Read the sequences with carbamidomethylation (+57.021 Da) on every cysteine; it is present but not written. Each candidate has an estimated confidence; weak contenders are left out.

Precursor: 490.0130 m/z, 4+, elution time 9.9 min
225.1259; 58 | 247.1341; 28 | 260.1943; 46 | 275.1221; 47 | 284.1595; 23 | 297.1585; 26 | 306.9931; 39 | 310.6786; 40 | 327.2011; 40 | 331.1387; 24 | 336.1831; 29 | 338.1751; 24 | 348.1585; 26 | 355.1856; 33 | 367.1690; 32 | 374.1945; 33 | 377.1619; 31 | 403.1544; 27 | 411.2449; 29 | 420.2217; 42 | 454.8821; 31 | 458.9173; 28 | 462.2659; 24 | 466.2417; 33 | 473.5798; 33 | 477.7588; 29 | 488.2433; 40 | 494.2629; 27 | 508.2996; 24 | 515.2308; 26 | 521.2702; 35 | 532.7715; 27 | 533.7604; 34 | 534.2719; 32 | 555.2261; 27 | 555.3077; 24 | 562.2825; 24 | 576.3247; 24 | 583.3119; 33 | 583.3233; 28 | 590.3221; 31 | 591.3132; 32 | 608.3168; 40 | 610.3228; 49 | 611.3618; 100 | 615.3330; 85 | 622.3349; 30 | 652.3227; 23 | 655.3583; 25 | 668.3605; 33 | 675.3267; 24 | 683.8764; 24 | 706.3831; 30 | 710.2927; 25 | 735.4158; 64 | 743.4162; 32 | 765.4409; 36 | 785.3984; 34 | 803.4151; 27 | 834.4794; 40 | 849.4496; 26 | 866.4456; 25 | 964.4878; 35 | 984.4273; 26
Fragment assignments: 260.1943 [y2], 310.6786 [y5++], 367.1690 [internal HAGT], 374.1945 [internal VHH], 420.2217 [y3], 477.7588 [b9-NH3++], 494.2629 [b4], 521.2702 [y4], 534.2719 [b5-NH3], 562.2825 [y10++], 590.3221 [b11++], 610.3228 [y17+++], 622.3349 [b6], 668.3605 [y12++], 735.4158 [b7], 834.4794 [b8], 849.4496 [y8]
Top candidate: KVEHGALVHHAGTVTCLK (confident)
Modified residues: only the fixed ones
Formula: C85H141N27O24S
Precursor error: -6.9 ppm
Matched intensity: 28%
Backbone bonds with an ion: 11 of 17
Precursor neutral mass: 1956.023 Da
Order not fixed by the main ion series: V2-H4, G5-A6, G12-T13, L17-K18

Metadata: Sample from Mus musculus. The digest was prepared with trypsin. Acquisition was done on timsTOF Pro 2.